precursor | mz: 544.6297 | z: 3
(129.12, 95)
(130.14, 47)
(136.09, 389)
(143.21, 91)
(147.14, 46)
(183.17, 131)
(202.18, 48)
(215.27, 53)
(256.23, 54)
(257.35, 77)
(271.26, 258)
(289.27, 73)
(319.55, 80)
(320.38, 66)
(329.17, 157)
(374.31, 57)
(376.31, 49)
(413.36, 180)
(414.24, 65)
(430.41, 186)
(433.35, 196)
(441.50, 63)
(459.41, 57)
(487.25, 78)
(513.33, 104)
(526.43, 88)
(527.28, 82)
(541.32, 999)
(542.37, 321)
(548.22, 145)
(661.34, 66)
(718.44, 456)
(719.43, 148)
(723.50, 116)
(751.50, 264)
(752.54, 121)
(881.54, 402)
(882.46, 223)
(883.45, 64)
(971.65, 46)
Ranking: no confident match
Measured neutral mass: 1630.867 Da

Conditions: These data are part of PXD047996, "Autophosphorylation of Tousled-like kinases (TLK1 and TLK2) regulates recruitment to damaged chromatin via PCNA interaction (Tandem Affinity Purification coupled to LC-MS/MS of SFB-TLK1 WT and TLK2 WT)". The specimen is from Homo sapiens. Sample details: strain: HEK293T; material: cell lysate, soluble fraction; genotype: overexpression of SFB-tagged TLK2 wild type; treatment: bait SFB-TLK2; time: 24 hours after transfection; medium: DMEM with 10% fetal bovine serum; extract: tandem affinity purification (streptavidin, S-protein). The instrument was Orbitrap Fusion. Fragments were measured at unit resolution, so match them within 0.5 m/z.